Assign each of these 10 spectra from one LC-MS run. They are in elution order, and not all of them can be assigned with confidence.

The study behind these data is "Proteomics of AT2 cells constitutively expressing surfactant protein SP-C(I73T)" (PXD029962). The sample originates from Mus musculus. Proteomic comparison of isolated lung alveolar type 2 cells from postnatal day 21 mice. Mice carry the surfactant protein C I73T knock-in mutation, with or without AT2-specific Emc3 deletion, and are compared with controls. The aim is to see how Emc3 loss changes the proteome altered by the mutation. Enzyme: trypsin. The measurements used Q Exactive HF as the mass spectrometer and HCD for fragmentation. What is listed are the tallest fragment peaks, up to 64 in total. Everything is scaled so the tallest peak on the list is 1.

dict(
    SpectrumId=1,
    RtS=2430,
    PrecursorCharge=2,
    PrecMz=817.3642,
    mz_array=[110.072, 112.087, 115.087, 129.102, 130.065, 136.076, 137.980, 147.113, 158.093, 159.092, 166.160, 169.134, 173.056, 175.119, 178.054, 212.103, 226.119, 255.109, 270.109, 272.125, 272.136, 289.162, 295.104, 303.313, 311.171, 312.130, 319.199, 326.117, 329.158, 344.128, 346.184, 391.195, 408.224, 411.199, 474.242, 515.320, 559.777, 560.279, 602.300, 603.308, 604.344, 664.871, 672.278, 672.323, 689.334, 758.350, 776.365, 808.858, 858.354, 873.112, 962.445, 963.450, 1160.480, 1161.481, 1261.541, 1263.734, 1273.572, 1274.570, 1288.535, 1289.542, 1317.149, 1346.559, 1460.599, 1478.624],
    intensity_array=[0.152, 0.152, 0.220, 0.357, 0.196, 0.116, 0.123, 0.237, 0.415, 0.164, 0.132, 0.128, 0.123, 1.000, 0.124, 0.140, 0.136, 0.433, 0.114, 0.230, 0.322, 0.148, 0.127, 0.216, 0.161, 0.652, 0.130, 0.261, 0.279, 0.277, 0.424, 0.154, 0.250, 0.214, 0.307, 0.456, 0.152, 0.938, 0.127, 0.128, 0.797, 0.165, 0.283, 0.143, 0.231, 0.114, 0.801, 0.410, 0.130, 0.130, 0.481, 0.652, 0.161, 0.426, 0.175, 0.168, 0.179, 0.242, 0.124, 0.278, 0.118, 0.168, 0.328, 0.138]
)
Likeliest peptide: C[Pyro-carbamidomethyl]TVGDRWSSQQGNR
Assignment confidence: 70%
Labelled peaks: y1 175.119, y7 776.365, y8 962.445, y3 346.184, y1-17 158.093, y2-17 272.136, y4 474.242, b6 672.278, y3-17 329.158, b3 344.128, b3-18 326.117, y11-17 13C 1274.570, y6 689.334, int. VGD 272.125, y11-17 1273.572, W immonium 159.092, b10 1160.480, y9^2 559.777, R-17 immonium 112.087, y2 289.162, b7 858.354, y5 602.300, b11 1288.535, y7-18 758.350

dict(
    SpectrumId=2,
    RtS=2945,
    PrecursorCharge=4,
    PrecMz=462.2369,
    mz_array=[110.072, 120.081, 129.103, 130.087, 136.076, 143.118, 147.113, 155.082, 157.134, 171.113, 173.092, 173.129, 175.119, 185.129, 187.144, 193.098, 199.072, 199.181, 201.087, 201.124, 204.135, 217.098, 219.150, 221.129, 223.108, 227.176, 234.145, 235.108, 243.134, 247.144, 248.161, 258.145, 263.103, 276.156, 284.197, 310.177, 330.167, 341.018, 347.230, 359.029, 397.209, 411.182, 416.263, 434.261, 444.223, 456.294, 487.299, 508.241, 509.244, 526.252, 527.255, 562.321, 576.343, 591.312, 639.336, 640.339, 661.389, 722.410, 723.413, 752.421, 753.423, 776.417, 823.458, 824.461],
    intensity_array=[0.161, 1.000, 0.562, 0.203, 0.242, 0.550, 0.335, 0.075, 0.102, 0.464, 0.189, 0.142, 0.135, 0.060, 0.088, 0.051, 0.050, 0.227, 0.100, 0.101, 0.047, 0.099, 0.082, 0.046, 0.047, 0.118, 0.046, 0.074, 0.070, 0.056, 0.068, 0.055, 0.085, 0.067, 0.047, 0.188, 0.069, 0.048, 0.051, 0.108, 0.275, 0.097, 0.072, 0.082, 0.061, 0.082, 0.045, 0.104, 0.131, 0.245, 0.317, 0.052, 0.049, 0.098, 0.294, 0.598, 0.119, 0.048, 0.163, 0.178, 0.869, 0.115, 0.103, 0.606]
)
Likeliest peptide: C[Carbamidomethyl]LHPLASETFVSK[Carbamidomethyl]DGK
Assignment confidence: 35%
Labelled peaks: F immonium 120.081, y1-18 129.103, y1 147.113, y1-17 130.087, H immonium 110.072, y5 591.312, b3 411.182, y2 204.135

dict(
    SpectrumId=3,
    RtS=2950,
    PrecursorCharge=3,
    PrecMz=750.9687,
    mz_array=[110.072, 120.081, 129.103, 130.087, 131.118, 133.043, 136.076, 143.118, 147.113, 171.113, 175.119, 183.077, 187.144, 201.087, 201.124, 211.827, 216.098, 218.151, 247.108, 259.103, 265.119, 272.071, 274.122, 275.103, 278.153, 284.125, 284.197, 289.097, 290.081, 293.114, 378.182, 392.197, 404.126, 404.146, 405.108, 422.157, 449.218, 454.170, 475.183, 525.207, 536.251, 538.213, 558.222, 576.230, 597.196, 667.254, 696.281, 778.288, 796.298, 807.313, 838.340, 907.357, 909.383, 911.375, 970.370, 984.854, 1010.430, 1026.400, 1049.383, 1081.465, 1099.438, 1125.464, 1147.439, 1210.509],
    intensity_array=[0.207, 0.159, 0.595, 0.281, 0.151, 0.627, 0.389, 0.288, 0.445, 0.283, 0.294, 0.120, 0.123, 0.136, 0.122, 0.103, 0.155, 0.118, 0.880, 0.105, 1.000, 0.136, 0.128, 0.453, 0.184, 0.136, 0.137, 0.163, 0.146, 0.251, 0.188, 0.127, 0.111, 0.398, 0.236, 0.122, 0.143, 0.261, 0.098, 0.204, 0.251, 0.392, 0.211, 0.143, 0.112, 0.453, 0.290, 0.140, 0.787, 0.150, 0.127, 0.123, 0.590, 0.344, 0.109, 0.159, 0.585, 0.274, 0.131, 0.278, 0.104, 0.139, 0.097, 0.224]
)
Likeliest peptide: LGLC[Carbamidomethyl]EDQC[Carbamidomethyl]QVDSQC[Carbamidomethyl]SGNMK with a sodium ion in place of a proton (+21.982 Da); the site is not settled
Assignment confidence: 90%
Labelled peaks: C(cam) immonium 133.043, y1-18 129.103, y1 147.113, y8 911.375, y6 696.281, a2 143.118, b2 171.113, y1-17 130.087, y9 1026.400, y5 536.251, y2 278.153, y7-17 807.313, y4 449.218, y10 1125.464, b3 284.197, b7 838.340, y3 392.197, int. DQC[Carbamidomethyl] 404.126, int. SGN 259.103

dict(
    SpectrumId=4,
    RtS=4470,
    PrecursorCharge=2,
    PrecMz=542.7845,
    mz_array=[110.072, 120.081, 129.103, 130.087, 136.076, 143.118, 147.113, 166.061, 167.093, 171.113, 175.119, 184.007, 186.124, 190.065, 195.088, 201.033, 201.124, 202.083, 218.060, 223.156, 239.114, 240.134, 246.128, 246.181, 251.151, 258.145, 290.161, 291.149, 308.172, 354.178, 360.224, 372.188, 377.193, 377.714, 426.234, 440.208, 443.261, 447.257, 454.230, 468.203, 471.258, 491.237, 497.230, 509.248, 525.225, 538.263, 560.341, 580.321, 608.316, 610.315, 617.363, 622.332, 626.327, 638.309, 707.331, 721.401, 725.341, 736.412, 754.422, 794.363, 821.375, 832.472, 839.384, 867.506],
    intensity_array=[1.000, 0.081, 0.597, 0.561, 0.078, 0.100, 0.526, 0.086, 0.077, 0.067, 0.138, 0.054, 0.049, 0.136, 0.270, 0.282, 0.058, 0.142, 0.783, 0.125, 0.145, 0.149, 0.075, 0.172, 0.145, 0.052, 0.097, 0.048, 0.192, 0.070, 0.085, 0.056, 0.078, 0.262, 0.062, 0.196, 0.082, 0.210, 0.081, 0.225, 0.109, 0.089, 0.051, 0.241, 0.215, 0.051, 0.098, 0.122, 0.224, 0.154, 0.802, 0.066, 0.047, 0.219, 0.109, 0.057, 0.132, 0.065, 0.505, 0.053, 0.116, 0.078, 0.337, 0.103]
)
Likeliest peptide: GC[Carbamidomethyl]IHGLSNVK
Assignment confidence: 99%
Labelled peaks: H immonium 110.072, y6 617.363, b2 218.060, y1-18 129.103, y1-17 130.087, y1 147.113, y7 754.422, b8 839.384, int. HG 195.088, y7^2 377.714, b4 468.203, b6 638.309, b5 525.225, y4 447.257, a4 440.208, int. IHG 308.172, y2 246.181, a6 610.315, int. GLS-18 240.134, int. IH 251.151, int. SN 202.083, a2 190.065, b7 725.341, int. IH-28 223.156, b8-18 821.375, b7-18 707.331, y8 867.506, int. GL-28 143.118, y5 560.341, y3 360.224, int. HG-28 167.093, int. GL 171.113, y7-18 736.412, int. LS 201.124, int. GLSN 372.188, int. GLS 258.145, a5 497.230

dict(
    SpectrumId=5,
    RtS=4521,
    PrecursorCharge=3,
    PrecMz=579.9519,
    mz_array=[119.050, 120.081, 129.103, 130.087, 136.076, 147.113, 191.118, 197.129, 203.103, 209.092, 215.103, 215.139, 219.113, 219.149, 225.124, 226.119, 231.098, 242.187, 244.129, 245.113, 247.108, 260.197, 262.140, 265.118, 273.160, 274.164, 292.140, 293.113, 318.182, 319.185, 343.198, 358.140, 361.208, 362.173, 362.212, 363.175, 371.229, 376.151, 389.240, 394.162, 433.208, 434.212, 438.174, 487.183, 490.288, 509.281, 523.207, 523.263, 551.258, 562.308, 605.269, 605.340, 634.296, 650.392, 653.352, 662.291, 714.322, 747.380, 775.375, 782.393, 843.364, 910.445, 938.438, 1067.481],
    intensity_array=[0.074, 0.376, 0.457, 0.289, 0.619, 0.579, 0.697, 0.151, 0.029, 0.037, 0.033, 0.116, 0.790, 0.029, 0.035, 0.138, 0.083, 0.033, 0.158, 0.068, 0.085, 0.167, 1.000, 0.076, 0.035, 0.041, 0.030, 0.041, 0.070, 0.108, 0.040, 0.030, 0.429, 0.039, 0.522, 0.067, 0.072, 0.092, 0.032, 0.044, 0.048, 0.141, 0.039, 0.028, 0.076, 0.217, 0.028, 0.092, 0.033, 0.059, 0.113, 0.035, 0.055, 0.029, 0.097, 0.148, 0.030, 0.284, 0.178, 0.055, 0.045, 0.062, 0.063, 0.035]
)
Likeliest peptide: ELGEH[Carbamidomethyl]GLYEYTELK
Assignment confidence: 25%
Other candidates: [Carbamidomethyl]-ELGEHGLYEYTELK, 10%
Labelled peaks, taking the likeliest candidate: Y immonium 136.076, y1 147.113, y1-18 129.103, y1-17 130.087, b7-18 775.375, y2 260.197, b6-18 662.291, a2 215.139, b5-18 605.269, y5 653.352, int. EYT-18 376.151, y4 490.288, y3-18 371.229, b8-18 938.438, y6 782.393, int. EYT 394.162, int. GEH[Carbamidomethyl]G 438.174, b2-18 225.124, b9-18 1067.481, y2-18 242.187, y3 389.240, int. EYTE 523.207

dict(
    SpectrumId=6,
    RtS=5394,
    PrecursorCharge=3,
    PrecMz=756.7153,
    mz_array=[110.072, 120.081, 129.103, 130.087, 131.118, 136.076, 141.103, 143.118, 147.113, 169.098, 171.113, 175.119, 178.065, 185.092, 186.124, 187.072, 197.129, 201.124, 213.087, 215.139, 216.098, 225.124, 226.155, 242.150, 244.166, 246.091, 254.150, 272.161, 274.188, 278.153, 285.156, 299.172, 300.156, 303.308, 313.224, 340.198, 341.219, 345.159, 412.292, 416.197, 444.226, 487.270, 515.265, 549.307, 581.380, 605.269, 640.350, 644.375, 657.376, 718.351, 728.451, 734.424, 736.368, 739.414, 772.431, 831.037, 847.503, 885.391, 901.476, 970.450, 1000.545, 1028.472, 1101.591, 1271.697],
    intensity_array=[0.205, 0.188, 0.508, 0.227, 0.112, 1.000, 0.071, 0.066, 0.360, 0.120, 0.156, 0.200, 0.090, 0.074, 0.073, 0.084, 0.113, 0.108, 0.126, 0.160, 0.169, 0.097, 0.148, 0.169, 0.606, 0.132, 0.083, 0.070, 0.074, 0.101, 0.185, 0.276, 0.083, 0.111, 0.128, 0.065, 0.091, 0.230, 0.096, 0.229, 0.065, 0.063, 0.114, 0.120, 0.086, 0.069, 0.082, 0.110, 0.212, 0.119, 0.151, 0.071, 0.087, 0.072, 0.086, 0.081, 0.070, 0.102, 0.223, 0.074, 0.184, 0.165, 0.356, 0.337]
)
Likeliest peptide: ELGEHGLYEYTELK[Carbamidomethyl]TVAMK
Assignment confidence: 40%
Labelled peaks: Y immonium 136.076, y1-18 129.103, y1 147.113, y1-17 130.087, H immonium 110.072, b9 1028.472, a2 215.139, y5 549.307, b7-18 718.351, y2 278.153, b2-18 225.124, b7 736.368, b3 300.156, y6 734.424, y7 847.503, a3 272.161, b6-18 605.269

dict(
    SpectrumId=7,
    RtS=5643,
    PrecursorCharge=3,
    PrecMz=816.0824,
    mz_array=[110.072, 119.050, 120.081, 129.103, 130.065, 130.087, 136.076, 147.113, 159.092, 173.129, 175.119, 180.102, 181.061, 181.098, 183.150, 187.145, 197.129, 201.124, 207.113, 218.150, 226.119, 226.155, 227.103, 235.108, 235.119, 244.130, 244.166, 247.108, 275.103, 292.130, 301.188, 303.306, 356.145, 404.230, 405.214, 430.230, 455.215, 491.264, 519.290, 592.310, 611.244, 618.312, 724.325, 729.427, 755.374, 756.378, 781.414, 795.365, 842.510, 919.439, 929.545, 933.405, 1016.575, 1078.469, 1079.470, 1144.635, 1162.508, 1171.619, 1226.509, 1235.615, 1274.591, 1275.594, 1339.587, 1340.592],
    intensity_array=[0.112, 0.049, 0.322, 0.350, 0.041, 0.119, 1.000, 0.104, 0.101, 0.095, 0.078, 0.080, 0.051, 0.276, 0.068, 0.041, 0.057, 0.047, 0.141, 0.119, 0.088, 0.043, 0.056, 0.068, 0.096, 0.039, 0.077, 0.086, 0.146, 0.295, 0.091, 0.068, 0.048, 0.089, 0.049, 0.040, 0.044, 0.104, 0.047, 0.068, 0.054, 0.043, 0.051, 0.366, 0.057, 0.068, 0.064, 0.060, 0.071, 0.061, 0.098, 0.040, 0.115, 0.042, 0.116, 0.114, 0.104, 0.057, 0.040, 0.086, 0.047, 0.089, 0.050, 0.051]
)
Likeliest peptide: EGHSEALASSFNAGASSLPLTATAR picked at isotope +1
Assignment confidence: 90%
Labelled peaks: y7 729.427, F immonium 120.081, y10 1016.575, y12 1144.635, H immonium 110.072, y9 929.545, int. ATA-18 226.119, y1 175.119, y8 842.510, b8 795.365, b6 611.244, b7 724.325, b14-18 1340.592, y5 519.290, int. ATA 244.130

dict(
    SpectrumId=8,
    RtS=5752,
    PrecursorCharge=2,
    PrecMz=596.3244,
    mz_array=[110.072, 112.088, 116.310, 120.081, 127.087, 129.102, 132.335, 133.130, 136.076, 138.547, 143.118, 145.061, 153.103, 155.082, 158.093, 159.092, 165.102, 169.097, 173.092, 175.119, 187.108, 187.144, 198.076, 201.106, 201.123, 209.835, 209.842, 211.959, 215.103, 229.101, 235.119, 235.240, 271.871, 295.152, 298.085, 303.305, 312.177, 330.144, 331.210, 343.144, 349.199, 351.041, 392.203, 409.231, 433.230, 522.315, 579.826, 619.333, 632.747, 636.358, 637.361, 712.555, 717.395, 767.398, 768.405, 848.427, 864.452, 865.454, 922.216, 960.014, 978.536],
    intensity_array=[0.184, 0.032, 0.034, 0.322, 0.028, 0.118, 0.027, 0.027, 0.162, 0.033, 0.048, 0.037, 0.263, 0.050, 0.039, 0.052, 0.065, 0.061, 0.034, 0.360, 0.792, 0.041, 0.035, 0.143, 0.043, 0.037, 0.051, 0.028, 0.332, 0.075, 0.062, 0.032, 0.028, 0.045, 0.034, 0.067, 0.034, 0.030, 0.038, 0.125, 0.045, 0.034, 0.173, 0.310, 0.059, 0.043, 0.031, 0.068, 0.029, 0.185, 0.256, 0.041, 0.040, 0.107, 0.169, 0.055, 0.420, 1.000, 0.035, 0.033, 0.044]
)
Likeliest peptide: DVIPMNLPHR
Assignment confidence: 90%
Labelled peaks: a2 187.108, y7 864.452, y1 175.119, b2 215.103, y3 409.231, y5 636.358, H immonium 110.072, y3-17 392.203, int. PM-28 201.106, int. PMN 343.144, y6 767.398, int. PM 229.101, y5-17 619.333, int. PH 235.119, y2-17 295.152, y4 522.315, y1-17 158.093, y2 312.177, R-17 immonium 112.088

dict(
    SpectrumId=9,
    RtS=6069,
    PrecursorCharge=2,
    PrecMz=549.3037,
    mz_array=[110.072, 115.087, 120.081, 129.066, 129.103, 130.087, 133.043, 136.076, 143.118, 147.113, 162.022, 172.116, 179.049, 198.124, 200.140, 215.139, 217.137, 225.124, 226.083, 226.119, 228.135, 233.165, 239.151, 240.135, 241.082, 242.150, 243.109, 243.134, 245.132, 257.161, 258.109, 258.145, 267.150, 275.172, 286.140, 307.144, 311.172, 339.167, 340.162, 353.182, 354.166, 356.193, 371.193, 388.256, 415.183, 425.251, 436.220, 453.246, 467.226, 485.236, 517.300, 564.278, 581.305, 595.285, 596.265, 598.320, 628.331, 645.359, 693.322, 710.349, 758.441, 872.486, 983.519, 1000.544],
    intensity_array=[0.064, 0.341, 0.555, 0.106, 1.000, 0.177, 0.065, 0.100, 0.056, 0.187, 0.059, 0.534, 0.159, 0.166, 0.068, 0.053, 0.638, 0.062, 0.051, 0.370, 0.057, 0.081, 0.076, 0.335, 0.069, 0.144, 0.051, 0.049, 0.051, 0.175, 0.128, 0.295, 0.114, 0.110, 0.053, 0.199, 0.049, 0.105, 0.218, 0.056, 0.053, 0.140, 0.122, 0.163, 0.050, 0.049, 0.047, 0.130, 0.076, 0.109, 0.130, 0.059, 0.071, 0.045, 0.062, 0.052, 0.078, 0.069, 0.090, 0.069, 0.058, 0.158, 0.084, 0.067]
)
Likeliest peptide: PQNLQELQK
Assignment confidence: 99%
Labelled peaks: y1-18 129.103, b2 226.119, y2-17 258.145, b3 340.162, y1 147.113, y1-17 130.087, y2-18 257.161, a2 198.124, y3 388.256, y7 872.486, int. QNL 356.193, b4 453.246, y4 517.300, int. LQE 371.193, y2 275.172, int. NLQE 485.236, b6-17 693.322, y8-17 983.519, y5-17 628.331, b5 581.305, y5 645.359, b6 710.349, y8 1000.544, b5-17 564.278, y6 758.441, int. LQE-18 353.182, a4 425.251, b4-17 436.220

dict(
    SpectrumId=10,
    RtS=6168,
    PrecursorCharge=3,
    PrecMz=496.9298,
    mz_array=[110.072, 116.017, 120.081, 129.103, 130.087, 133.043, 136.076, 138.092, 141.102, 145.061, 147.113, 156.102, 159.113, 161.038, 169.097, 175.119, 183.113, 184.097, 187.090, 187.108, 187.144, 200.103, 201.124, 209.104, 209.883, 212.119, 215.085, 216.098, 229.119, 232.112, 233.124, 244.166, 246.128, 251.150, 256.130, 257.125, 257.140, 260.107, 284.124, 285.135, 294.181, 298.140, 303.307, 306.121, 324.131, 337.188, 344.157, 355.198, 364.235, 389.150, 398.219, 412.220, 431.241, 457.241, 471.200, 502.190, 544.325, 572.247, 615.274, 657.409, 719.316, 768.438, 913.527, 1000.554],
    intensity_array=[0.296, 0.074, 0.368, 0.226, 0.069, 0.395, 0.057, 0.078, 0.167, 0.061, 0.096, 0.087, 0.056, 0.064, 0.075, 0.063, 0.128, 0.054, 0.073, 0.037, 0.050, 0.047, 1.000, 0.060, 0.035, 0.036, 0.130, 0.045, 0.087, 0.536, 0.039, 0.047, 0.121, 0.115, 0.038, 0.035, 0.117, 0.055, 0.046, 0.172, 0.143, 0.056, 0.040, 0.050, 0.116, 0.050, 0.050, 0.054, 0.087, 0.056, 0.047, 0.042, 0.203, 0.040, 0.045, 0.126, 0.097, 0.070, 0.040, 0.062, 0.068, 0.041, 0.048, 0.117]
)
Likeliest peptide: DLC[Carbamidomethyl]VSGAQLLHFK picked at isotope +1
Assignment confidence: 99%
Labelled peaks: a2 201.124, C(cam) immonium 133.043, F immonium 120.081, H immonium 110.072, y1-18 129.103, y3 431.241, y2 294.181, y9 1000.554, y4 544.325, y1 147.113, b2 229.119, int. LLH 364.235, y1-17 130.087, y5 657.409, b3 389.150, int. SGAQ 344.157, y8 913.527, int. LHF 398.219, int. SGA 216.098, y6-17 768.438, int. GAQ 257.125